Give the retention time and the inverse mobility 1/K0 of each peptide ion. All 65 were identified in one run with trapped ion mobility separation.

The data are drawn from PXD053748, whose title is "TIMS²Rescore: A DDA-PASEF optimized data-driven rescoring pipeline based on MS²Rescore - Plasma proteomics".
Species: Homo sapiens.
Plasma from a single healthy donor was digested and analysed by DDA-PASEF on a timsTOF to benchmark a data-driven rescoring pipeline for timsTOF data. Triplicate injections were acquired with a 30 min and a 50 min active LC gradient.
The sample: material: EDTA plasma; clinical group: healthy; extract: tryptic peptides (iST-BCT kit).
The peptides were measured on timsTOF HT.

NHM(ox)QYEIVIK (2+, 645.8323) RT 18.6 min; 1/K0 = 0.963
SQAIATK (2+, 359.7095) RT 7.7 min; 1/K0 = 0.706
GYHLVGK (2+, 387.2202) RT 12.2 min; 1/K0 = 0.757
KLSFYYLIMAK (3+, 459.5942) RT 30.6 min; 1/K0 = 0.755
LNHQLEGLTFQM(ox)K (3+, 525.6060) RT 21.1 min; 1/K0 = 0.771
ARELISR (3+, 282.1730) RT 10.9 min; 1/K0 = 0.645
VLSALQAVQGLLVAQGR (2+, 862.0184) RT 32.8 min; 1/K0 = 1.091
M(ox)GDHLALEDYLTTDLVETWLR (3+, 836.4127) RT 33.5 min; 1/K0 = 0.976
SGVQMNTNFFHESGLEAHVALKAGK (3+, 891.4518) RT 25.2 min; 1/K0 = 1.101
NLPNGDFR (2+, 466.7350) RT 16.8 min; 1/K0 = 0.817
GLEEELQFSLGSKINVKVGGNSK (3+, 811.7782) RT 28.5 min; 1/K0 = 1.058
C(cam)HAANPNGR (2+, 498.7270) RT 2.8 min; 1/K0 = 0.790
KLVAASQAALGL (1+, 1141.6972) RT 24.8 min; 1/K0 = 1.258
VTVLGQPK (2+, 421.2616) RT 15.9 min; 1/K0 = 0.779
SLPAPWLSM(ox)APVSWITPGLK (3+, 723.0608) RT 33.2 min; 1/K0 = 0.869
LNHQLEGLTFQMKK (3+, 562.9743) RT 21.4 min; 1/K0 = 0.875
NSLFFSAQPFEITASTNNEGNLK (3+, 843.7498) RT 31.9 min; 1/K0 = 1.056
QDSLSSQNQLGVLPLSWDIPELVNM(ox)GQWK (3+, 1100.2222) RT 33.6 min; 1/K0 = 1.076
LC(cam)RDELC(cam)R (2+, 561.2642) RT 11.5 min; 1/K0 = 0.901
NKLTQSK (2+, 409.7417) RT 3.8 min; 1/K0 = 0.741
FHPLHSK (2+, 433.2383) RT 8.2 min; 1/K0 = 0.788
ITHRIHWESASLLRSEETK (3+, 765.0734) RT 18.4 min; 1/K0 = 1.014
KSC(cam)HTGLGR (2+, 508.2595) RT 6.2 min; 1/K0 = 0.817
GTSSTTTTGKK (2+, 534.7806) RT 0.1 min; 1/K0 = 0.830
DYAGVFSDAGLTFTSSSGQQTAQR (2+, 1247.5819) RT 30.2 min; 1/K0 = 1.257
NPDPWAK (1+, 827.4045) RT 15.5 min; 1/K0 = 1.087
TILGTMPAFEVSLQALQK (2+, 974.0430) RT 32.7 min; 1/K0 = 1.185
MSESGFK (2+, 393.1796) RT 11.8 min; 1/K0 = 0.708
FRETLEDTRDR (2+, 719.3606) RT 12.4 min; 1/K0 = 0.986
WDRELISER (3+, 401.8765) RT 18.4 min; 1/K0 = 0.750
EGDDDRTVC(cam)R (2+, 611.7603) RT 7.6 min; 1/K0 = 0.873
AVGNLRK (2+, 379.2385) RT 7.8 min; 1/K0 = 0.759
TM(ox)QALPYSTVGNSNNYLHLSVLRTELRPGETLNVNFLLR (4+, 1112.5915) RT 31.7 min; 1/K0 = 1.091
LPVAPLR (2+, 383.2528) RT 20.5 min; 1/K0 = 0.782
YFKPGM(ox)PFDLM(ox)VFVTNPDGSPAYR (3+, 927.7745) RT 31.6 min; 1/K0 = 1.001
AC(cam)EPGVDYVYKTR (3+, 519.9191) RT 18.2 min; 1/K0 = 0.839
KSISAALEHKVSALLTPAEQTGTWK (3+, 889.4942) RT 27.4 min; 1/K0 = 1.008
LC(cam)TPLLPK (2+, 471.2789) RT 23.9 min; 1/K0 = 0.860
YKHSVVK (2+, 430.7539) RT 6.4 min; 1/K0 = 0.765
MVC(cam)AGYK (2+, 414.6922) RT 11.7 min; 1/K0 = 0.746
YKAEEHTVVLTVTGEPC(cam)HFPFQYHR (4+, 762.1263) RT 24.6 min; 1/K0 = 0.970
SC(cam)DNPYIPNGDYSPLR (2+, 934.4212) RT 25.3 min; 1/K0 = 1.085
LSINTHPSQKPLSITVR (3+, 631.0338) RT 21.0 min; 1/K0 = 0.889
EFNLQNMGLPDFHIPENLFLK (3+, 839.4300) RT 33.2 min; 1/K0 = 0.962
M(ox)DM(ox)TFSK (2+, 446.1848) RT 9.8 min; 1/K0 = 0.761
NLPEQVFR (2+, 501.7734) RT 21.9 min; 1/K0 = 0.810
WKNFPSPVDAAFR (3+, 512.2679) RT 27.5 min; 1/K0 = 0.803
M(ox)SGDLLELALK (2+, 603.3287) RT 30.6 min; 1/K0 = 0.898
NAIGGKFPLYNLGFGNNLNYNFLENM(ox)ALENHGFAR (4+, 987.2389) RT 32.0 min; 1/K0 = 1.078
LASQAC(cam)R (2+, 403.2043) RT 7.4 min; 1/K0 = 0.743
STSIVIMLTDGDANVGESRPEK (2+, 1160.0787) RT 28.1 min; 1/K0 = 1.260
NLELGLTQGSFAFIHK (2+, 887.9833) RT 30.8 min; 1/K0 = 1.171
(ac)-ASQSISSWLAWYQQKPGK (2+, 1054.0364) RT 29.7 min; 1/K0 = 1.266
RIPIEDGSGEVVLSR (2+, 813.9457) RT 22.1 min; 1/K0 = 1.046
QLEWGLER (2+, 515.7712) RT 24.1 min; 1/K0 = 0.842
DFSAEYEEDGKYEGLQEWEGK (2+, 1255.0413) RT 25.6 min; 1/K0 = 1.264
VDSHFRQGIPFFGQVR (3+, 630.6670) RT 26.8 min; 1/K0 = 0.865
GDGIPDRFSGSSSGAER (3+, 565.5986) RT 16.4 min; 1/K0 = 0.794
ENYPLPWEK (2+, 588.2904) RT 26.0 min; 1/K0 = 0.887
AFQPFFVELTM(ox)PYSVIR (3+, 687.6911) RT 33.2 min; 1/K0 = 0.937
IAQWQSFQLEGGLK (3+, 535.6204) RT 28.9 min; 1/K0 = 0.800
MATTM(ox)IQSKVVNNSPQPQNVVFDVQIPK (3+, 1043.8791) RT 28.9 min; 1/K0 = 1.055
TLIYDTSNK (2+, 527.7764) RT 16.5 min; 1/K0 = 0.846
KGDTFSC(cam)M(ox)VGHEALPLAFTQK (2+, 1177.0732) RT 25.5 min; 1/K0 = 1.251
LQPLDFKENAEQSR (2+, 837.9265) RT 20.3 min; 1/K0 = 1.063